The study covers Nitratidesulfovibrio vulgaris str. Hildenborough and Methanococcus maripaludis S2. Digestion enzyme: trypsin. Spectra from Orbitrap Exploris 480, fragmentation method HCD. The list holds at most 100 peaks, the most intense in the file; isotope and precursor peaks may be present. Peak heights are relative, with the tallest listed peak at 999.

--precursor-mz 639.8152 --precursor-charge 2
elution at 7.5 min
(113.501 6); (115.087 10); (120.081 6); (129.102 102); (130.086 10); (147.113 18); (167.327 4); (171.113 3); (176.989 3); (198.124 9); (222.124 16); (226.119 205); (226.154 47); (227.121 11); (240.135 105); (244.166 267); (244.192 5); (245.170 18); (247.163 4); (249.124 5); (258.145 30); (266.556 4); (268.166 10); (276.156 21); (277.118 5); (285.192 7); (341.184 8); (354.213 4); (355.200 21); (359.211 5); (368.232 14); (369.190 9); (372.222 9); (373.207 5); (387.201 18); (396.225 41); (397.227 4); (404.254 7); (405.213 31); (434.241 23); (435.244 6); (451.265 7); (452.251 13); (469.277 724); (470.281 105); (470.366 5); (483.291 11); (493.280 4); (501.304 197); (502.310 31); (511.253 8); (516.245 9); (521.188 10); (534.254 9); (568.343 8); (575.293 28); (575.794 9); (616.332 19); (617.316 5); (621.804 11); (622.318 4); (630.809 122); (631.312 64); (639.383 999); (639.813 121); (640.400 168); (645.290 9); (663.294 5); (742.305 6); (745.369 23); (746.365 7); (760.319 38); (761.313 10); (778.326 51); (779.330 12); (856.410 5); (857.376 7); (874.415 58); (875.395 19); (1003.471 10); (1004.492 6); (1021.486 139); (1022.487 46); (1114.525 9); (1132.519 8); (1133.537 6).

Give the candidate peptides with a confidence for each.
EKFEEDPKEK (99%)

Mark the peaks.
147.113 y1 | 276.156 y2 | 404.254 y3 | 501.304 y4 | 616.332 y5 | 745.369 y6 | 874.415 y7 | 1021.486 y8 | 575.293 y9^2 | 258.145 b2 | 405.213 b3 | 534.254 b4 | 663.294 b5 | 778.326 b6 | 1003.471 b8 | 1132.519 b9 | 129.102 y1-H2O | 130.086 y1-NH3 | 483.291 y4-H2O | 856.410 y7-H2O | 240.135 b2-H2O | 387.201 b3-H2O | 516.245 b4-H2O | 645.290 b5-H2O | 760.319 b6-H2O | 857.376 b7-H2O | 630.809 p-H2O^2 | 639.813 p^2 | 341.184 int. DPK | 355.200 int. PKE | 521.188 int. FEED | 120.081 immonium F | 502.310 y4 13C | 575.794 y9^2 13C | 631.312 p-H2O^2 13C | 779.330 b6 13C | 1022.487 y8 13C

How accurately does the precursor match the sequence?
+1.5 ppm, based on a calculated m/z of 639.8142.

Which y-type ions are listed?
y1, y2, y3, y4, y5, y6, y7, y8 and y9.

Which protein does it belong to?
Methyl-coenzyme M reductase subunit alpha (mcrA, Q6LWZ5, Methanococcus maripaludis), residues 14 to 23.